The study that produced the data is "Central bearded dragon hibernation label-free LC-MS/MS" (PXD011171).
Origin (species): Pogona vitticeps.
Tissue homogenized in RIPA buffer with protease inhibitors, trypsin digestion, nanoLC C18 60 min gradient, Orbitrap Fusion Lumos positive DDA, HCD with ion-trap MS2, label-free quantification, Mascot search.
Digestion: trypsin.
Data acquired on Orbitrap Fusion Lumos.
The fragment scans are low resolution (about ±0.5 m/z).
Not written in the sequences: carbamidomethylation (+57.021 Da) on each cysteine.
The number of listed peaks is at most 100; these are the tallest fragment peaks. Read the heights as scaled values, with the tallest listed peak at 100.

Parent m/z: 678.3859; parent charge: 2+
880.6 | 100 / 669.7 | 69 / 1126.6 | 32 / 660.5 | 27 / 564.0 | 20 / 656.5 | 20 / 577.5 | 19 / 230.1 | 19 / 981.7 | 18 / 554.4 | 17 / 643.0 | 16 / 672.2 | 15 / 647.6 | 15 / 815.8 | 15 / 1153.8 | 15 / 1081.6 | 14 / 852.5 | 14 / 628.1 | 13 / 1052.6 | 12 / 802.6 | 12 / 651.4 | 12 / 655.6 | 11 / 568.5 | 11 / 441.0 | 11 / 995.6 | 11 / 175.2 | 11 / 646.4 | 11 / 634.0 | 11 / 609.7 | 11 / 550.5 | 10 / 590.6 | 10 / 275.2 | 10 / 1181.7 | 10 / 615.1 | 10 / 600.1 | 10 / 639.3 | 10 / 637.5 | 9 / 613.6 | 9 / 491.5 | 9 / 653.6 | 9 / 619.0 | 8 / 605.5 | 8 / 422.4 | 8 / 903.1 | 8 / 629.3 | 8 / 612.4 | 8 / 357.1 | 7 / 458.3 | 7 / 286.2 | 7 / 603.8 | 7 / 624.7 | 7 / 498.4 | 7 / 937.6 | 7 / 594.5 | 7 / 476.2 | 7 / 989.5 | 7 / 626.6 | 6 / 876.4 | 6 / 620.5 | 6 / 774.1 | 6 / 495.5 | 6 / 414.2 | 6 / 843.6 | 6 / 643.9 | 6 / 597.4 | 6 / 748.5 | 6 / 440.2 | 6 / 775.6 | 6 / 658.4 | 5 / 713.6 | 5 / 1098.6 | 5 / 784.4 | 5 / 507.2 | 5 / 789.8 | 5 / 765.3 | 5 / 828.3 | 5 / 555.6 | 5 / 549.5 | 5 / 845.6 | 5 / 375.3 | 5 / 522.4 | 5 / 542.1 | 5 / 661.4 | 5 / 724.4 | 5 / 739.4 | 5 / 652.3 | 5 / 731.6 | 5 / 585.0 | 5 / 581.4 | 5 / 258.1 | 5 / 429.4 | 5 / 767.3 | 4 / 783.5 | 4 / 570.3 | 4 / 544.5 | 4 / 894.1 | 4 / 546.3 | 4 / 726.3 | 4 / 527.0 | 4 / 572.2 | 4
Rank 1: TTTATPKTPGPKR, 99%
Modifications: none | Molecular formula: C58H102N18O19 | Calculated mass: 1354.7569 Da | Precursor mass error: +0.3 ppm | Matched intensity: 35% | Backbone bonds with an ion: 9 of 12 | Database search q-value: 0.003 | From protein: Microtubule-actin cross-linking factor 1 isoform X1 (MACF1, A0ABM5ETG1) | Location: 7694-7706 | Residues the ladder does not order: P9-K12
Fragment assignments: 175.2 y1 or a2 | 375.3 b4 | 441.0 y8^2 | 458.3 b5-H2O | 476.2 b5 | 491.5 y9^2 | 554.4 y5 | 577.5 y11^2 | 628.1 y12^2 | 655.6 y6 | 669.7 parent-H2O^2 | 783.5 y7 | 784.4 b8-H2O | 802.6 b8 | 880.6 y8 | 981.7 y9 | 1052.6 y10 | 1153.8 y11 | 1181.7 b12